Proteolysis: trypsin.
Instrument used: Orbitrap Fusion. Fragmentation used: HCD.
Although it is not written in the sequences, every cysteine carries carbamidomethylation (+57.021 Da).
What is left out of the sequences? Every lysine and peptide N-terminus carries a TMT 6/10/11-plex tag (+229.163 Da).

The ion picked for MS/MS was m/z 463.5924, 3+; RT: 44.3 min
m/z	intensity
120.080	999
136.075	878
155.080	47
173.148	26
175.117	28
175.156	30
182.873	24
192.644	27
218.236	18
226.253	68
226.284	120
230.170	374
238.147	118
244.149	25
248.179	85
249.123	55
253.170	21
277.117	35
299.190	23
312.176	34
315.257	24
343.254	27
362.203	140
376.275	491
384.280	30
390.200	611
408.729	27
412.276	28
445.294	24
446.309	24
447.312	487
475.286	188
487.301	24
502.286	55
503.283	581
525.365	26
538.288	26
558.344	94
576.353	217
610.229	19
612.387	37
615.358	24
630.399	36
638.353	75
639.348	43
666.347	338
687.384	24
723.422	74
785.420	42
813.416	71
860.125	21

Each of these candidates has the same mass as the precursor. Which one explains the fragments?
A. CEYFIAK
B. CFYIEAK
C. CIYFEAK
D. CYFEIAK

The answer is C. Counting the matched b and y ions gives 3 for A, 5 for B, 8 for C and 3 for D.

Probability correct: 99%
Ion assignments: 120.08 imm. F | 136.08 imm. Y | 230.17 cleaved tag | 249.12 int FE-CO | 277.12 int FE | 362.20 a1 | 376.28 y1 | 390.20 b1 | 447.31 y2 | 475.29 a2 | 503.28 b2 | 558.34 y3-H2O | 576.35 y3 | 638.35 a3 | 666.35 b3 | 723.42 y4 | 785.42 a4 | 813.42 b4